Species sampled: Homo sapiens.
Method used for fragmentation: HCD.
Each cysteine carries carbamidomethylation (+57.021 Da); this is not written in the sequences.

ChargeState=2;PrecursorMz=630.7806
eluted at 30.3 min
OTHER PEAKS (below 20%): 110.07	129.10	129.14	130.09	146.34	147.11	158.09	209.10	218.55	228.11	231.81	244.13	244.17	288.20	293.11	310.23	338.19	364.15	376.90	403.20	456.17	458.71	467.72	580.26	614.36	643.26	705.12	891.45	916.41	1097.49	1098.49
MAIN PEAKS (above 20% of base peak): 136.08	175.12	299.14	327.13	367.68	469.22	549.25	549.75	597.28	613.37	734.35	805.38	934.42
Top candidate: YYEAHQMYR [99%]
Modifications: none
Formula: C57H77N15O16S
Bond coverage: 8 of 8
From protein: Golgi to ER traffic protein 4 homolog (GET4, Q7L5D6)
Organism: Homo sapiens
Observed mass: 1259.547 Da
Residues the ladder does not order: none
What each peak is: 110.07 imm(H); 136.08 imm(Y); 158.09 y1-NH3; 175.12 y1; 209.10 int(AH); 293.11 int(YE); 299.14 y4(2+); 327.13 b2; 338.19 y2; 364.15 int(YEA); 367.68 y5(2+); 403.20 y6(2+); 456.17 b3; 458.71 y7-H2O(2+); 467.72 y7(2+); 469.22 y3; 549.25 y8(2+); 549.75 y8(2+) M+1; 580.26 y4-NH3; 597.28 y4; 734.35 y5; 805.38 y6; 916.41 y7-H2O; 934.42 y7; 1097.49 y8; 1098.49 y8 M+1